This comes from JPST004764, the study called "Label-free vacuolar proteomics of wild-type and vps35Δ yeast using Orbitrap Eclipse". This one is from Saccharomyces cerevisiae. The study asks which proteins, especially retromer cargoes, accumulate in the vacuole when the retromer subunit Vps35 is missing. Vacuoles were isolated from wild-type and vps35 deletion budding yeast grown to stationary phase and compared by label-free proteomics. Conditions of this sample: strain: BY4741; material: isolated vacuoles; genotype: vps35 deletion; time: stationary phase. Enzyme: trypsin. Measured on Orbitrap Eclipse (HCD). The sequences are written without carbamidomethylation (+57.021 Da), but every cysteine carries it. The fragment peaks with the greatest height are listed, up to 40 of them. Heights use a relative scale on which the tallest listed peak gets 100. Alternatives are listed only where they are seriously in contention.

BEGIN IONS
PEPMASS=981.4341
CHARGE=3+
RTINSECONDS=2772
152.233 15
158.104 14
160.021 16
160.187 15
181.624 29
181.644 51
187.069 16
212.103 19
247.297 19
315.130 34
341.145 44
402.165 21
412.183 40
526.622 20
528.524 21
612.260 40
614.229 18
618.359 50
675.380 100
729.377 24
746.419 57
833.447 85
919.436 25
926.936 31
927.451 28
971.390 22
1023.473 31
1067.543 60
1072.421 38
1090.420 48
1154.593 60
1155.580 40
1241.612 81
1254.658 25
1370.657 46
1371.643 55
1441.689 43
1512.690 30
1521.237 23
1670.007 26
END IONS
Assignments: 618.359 y5, 675.380 y6 +G, 746.419 y7 +A, 833.447 y8 +S, 1067.543 y10 +SF, 1154.593 y11 +S, 1241.612 y12 +S, 1370.657 y13 +E, 1441.689 y14 +A, 926.936 y18++, 187.069 b2 +DA, 315.130 b3 +Q, 402.165 b4 +S, 1090.420 b11, 1072.421 b11-H2O, 212.103 internal PN, 341.145 internal PNE, 412.183 internal PNEA, 612.260 internal PNEAAE
Putative IDs: {"DAQSNDETAGTPNEAAESSSFSAGPNFIK": "90%"}
PTMs: none; Formula: C122H184N34O51; Matched intensity: 63%; Bond coverage: 13 of 28; Order taken from the database: D1-A2, N5-T11, P12-A15, S20-F21, P25-K29